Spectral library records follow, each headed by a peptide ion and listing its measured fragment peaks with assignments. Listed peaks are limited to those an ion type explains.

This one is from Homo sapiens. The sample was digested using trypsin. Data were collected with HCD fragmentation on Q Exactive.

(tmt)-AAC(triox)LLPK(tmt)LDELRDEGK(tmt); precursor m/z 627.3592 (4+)
230.170	201 intact tag
273.212	27 a1
301.207	86 b1
344.249	53 a2
372.245	246 b2
376.276	52 y1
408.725	21 y5-NH3^2+
415.287	994 y2-H2O
417.237	19 y5^2+
433.297	98 y2
455.319	33 PK(tmt) internal
473.780	263 y6^2+
523.239	238 b3
529.296	29 y7-H2O^2+
538.301	208 y7^2+
544.331	26 y3-H2O
562.340	73 y3
568.402	30 LPK(tmt) internal
586.677	1000 y11^3+
624.372	197 y12^3+
652.358	23 y9^2+
662.067	67 y13^3+
677.367	93 y4
683.430	152 PK(tmt)LD internal
812.472	80 PK(tmt)LDE internal
816.443	34 y5-NH3
925.559	20 PK(tmt)LDEL internal
ID confidence: 90%

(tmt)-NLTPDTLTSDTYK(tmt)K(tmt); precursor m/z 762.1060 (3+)
136.076	64 imm(Y)
230.170	1000 intact tag
314.134	73 TPD internal
316.218	85 a1
344.213	478 b1
376.275	399 y1
429.303	94 a2
457.299	362 b2
499.326	488 y4^2+
558.345	505 b3
600.350	48 y6^2+
650.878	158 y7^2+
733.537	89 y2
756.433	65 prec-NH3^3+
757.946	57 y9^2+
758.445	90 y9^2+ isotope
770.427	227 b5
853.466	61 b6-H2O
863.987	296 y11^2+
871.470	159 b6
1085.612	55 b8
1199.702	67 y6
1287.662	69 b10
1300.753	81 y7
ID confidence: 99%

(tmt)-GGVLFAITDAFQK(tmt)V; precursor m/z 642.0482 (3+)
120.081	578 imm(F)
157.134	27 AI-CO internal
185.129	29 AI internal
197.129	40 IT-H2O internal
215.139	51 IT internal
217.083	107 TD internal
230.170	631 intact tag
276.135	27 FQ internal
288.119	56 TDA internal
344.214	32 b2
415.287	176 a3
443.282	485 b3
475.345	488 y2
486.325	44 QK(tmt) internal
556.367	1000 b4
586.378	152 y3-NH3
603.402	272 y3
675.440	124 a5
703.435	854 b5
750.475	328 y4
774.472	981 b6
821.510	120 y5
887.555	37 b7
1037.584	106 y7
ID confidence: 99%